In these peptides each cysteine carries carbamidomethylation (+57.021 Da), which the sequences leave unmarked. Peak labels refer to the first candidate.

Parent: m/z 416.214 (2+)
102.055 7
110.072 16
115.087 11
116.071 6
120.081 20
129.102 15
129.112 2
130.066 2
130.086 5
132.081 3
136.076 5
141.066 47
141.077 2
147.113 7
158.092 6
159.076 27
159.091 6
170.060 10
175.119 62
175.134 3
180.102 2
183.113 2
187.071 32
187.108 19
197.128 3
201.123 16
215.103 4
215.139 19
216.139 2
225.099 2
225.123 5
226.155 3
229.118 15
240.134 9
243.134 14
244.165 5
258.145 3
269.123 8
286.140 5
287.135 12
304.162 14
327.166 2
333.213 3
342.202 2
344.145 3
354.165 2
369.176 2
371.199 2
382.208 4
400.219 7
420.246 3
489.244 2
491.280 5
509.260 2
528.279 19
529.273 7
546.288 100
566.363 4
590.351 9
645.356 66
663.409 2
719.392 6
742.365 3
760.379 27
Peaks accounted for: y1 +R (175.119) | y2 +E (304.162) | y4 +EL (546.288) | y5 +V (645.356) | y6 +D (760.379) | b2 +AD (187.071) | b3 +V (286.140) | y1-NH3 (158.092) | y2-NH3 (287.135) | y3-NH3 (400.219) | y4-H2O (528.279) | a2 (159.076) | a3 (258.145) | int(DV-CO) (187.108) | int(VE-CO) (201.123) | int(DV) (215.103) | int(EL-CO) (215.139) | int(EL-H2O) (225.123) | int(VE) (229.118) | int(EL) (243.134) | int(VEL) (342.202) | int(DVE) (344.145) | immonium E (102.055) | immonium R (129.112)
Possible peptides: {"ADVELER": "99%"}
Modified residues: none
Calculated monoisotopic mass: 830.4134 Da
Matched intensity: 66%
Bonds covered: 5 of 6
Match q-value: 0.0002
Organism: Homo sapiens
Observed mass: 830.413 Da
Residues the ladder does not order: E4-L5

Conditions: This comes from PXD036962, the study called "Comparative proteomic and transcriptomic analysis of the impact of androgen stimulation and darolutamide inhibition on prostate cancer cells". Species: Homo sapiens. Protease used: trypsin. The fragmentation method was HCD, and the measurements were made on Q Exactive Plus.